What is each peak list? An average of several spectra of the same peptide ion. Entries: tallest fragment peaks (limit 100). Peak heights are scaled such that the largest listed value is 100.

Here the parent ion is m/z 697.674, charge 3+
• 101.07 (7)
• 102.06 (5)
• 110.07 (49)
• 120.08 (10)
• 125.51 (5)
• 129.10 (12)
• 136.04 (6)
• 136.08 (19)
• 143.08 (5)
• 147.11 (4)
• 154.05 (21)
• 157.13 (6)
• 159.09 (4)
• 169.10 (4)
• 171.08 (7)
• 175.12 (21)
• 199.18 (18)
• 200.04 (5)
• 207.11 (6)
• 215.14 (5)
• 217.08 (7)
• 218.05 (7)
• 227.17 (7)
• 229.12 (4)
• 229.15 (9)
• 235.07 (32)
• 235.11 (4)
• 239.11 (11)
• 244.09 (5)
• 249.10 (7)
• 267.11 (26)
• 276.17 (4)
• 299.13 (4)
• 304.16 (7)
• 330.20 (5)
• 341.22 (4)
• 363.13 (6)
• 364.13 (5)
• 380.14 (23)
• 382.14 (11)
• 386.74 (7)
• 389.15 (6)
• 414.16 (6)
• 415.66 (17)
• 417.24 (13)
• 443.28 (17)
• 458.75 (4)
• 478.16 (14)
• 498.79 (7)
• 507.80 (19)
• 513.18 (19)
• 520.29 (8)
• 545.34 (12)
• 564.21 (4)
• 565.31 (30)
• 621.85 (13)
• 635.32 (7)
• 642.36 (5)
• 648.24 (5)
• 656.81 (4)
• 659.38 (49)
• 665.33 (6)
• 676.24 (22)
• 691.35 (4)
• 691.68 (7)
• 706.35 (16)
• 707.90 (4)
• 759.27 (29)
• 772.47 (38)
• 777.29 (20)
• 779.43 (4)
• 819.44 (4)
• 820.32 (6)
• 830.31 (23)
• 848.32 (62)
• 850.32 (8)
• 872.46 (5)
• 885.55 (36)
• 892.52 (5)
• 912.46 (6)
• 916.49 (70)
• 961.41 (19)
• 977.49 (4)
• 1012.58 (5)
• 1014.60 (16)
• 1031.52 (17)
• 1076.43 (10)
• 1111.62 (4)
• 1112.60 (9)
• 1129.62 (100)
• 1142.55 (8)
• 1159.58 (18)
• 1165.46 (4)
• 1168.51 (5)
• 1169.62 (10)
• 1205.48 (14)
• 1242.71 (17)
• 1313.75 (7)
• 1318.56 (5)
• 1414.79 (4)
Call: HEDMYTAIN(deam)ELIN(deam)KLER
Confidence: 99%
Molecular formula: C90H143N23O32S | Monoisotopic mass: 2089.9990 Da | Matched intensity: 36% | Bonds covered: 14 of 16 | Stretches of unproven order: H1-E2, I12-N13
Identified fragments: 175.12 y1 | 304.16 y2 | 417.24 y3 | 545.34 y4 | 267.11 b2 | 382.14 b3 | 513.18 b4 | 676.24 b5 | 777.29 b6 | 389.15 b6 2+ | 848.32 b7 | 961.41 b8 | 1076.43 b9 | 1205.48 b10 | 1318.56 b11 | 642.36 y5-H2O | 1112.60 y9-H2O | 249.10 b2-H2O | 364.13 b3-H2O | 759.27 b6-H2O | 380.14 b6-H2O 2+ | 830.31 b7-H2O | 415.66 b7-H2O 2+ | 239.11 a2 | 648.24 a5 | 820.32 a7 | 102.06 Imm-E | 110.07 Imm-H | 136.08 Imm-Y

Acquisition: Origin (species): Escherichia coli. MS2 fragmentation method: HCD.